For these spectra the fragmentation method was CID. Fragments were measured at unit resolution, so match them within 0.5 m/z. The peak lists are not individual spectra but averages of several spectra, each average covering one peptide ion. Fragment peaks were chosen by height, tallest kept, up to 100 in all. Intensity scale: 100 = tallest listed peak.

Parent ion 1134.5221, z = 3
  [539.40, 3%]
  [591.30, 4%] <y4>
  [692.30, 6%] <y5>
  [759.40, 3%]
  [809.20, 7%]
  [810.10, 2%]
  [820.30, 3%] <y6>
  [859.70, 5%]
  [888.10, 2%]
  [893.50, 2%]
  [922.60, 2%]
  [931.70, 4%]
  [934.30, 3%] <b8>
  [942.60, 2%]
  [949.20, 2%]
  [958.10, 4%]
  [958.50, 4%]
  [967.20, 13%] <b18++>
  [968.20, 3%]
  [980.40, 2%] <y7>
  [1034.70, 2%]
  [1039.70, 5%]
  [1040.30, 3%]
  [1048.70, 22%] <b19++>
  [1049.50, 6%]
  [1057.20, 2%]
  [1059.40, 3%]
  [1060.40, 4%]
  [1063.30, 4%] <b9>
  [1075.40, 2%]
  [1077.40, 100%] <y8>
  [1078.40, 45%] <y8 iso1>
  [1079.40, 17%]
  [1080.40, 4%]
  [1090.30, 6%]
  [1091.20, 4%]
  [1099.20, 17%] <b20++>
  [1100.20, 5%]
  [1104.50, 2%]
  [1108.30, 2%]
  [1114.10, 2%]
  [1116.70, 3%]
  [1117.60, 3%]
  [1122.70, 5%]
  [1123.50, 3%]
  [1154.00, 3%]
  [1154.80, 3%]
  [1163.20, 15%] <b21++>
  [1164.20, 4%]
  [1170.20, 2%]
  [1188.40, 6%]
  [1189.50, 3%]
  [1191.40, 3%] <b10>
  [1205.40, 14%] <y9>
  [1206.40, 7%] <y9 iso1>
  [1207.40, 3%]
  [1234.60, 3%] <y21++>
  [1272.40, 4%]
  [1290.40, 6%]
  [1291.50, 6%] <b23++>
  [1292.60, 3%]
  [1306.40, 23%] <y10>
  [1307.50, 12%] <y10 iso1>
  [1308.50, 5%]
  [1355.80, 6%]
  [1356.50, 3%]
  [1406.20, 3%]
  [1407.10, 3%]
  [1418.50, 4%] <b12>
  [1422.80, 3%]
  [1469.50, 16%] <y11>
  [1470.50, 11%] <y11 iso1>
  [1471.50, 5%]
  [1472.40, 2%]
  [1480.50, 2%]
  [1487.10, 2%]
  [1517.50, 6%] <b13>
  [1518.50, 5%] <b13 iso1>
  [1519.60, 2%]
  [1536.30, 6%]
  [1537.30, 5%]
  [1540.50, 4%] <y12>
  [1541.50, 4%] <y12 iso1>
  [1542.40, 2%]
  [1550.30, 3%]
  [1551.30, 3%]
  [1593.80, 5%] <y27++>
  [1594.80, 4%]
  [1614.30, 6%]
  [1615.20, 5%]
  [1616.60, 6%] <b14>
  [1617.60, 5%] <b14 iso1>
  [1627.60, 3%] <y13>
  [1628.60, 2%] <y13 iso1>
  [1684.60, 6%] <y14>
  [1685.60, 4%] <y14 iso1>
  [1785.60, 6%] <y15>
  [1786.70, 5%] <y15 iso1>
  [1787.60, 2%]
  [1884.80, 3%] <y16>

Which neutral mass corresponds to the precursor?
In daltons, 3400.544, from (m/z − 1.00728) × 3.

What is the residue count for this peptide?
29 residues.

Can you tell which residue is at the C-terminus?
It is arginine (R).

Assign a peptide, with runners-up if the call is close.
SKDLNSC[Carbamidomethyl]EEKVQVVTGSAYTQPC[Carbamidomethyl]QTC[Carbamidomethyl]QQR
How sure: secure